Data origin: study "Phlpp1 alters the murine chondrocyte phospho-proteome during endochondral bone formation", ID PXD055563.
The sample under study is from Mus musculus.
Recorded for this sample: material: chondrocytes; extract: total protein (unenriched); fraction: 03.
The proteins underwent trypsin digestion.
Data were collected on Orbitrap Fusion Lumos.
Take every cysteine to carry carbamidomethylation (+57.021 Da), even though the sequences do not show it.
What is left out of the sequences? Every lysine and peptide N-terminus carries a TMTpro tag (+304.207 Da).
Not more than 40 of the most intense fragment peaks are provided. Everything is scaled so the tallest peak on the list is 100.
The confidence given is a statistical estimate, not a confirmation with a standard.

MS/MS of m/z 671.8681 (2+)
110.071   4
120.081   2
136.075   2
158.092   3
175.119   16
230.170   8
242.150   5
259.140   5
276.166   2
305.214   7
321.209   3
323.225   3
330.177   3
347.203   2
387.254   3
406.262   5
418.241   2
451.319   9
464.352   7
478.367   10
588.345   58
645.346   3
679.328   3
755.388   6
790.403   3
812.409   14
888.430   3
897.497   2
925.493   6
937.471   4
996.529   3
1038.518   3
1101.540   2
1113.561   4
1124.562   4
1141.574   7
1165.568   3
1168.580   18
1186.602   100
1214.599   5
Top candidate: TFSDGLAATR, 99%
Theoretical neutral mass: 1341.7213 Da; Precursor error: +0.2 ppm; Explained intensity: 42%; Bond coverage: 8 of 9; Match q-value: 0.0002; Protein: Pleckstrin homology-like domain family B member 1 (Phldb1, Q6PDH0); Protein positions: 429-438; Species: Mus musculus; Observed mass: 1341.722 Da; Order taken from the database: S3-D4
Peak labels: 120.081 F immonium; 158.092 y(1)-17; 175.119 y(1); 242.150 internal-GLA; 259.140 y(2)-17; 276.166 y(2); 305.214 whole tag; 330.177 y(3)-17; 347.203 y(3); 406.262 b(1); 418.241 y(4); 588.345 y(6); 755.388 b(4); 790.403 y(8); 812.409 b(5); 897.497 a(6); 925.493 b(6); 937.471 y(9); 996.529 b(7)